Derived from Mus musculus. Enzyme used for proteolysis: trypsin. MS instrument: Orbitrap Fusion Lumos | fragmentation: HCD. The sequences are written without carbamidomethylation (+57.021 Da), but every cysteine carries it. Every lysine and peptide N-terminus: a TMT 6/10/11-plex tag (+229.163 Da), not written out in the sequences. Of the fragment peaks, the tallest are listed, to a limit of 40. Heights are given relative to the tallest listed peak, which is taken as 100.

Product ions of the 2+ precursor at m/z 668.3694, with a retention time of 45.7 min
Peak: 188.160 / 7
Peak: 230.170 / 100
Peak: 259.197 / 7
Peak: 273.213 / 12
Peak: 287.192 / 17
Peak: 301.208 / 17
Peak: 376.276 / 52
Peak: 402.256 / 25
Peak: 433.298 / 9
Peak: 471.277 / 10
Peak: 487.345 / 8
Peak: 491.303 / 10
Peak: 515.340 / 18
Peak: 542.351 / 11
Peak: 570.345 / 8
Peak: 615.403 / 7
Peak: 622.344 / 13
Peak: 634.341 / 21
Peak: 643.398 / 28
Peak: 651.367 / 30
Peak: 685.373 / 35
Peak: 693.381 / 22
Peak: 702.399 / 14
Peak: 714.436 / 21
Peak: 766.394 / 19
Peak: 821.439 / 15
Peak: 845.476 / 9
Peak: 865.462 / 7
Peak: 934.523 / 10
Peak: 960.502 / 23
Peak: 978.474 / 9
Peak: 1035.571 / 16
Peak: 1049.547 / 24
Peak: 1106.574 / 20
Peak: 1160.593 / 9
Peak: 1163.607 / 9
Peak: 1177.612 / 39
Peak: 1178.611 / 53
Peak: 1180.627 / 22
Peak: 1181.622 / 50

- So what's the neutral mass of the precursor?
  A neutral mass of 1334.724 Da follows from (m/z − 1.00728) × 2.

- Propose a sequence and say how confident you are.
  - GPSVDW(diox)GK | 0.90

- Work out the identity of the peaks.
  whole tag (230.170); a1 (259.197); b1 (287.192); y1 (376.276); y2 (433.298); b3 (471.277); a4 (542.351); b4 (570.345); y3-NH3 (634.341); y3 (651.367); b5 (685.373); y4 (766.394); y5 (865.462); y7 (1049.547)

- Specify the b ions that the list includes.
  b1, b3, b4 and b5.

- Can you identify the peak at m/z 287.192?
  That peak, m/z 287.192, is b1: the first residue (G), charge 1+.

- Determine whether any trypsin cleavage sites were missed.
  The peptide contains none.

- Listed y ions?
  y1, y2, y3, y4, y5 and y7.